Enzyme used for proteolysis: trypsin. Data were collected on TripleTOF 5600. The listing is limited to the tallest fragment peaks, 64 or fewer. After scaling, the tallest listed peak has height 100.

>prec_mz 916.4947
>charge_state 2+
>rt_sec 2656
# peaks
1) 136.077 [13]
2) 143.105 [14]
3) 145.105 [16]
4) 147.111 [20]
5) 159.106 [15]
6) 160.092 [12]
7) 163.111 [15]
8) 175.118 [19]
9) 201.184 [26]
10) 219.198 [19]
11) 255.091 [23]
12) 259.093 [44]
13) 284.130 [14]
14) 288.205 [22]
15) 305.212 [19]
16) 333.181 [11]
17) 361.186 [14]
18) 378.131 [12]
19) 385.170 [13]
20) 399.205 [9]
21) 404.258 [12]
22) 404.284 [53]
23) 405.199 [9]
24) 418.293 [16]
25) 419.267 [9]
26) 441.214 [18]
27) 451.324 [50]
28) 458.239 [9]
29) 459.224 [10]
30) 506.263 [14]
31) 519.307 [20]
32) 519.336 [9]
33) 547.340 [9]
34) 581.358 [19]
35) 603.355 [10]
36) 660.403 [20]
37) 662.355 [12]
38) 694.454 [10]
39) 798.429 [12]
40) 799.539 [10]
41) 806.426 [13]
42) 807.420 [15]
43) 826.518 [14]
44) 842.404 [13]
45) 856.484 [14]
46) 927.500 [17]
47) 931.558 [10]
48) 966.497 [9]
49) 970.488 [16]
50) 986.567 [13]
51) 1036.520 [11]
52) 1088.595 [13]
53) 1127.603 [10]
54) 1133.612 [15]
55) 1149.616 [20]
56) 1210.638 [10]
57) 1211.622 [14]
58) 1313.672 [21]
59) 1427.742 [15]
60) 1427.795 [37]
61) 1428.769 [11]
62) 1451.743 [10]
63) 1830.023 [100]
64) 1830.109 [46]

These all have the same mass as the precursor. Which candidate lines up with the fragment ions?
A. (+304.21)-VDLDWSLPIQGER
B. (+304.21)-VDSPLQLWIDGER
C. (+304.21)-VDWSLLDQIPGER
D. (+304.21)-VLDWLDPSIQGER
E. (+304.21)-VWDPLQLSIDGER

C - (+304.21)-VDWSLLDQIPGER.

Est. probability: 99%
Identified fragments:
175.118	y(1)
361.186	y(3)
458.239	y(4)
927.500	y(8)
1127.603	y(10)
1313.672	y(11)
404.284	b(1)
519.307	b(2)
1133.612	b(7)
441.214	y(4)-NH3
305.212	whole tag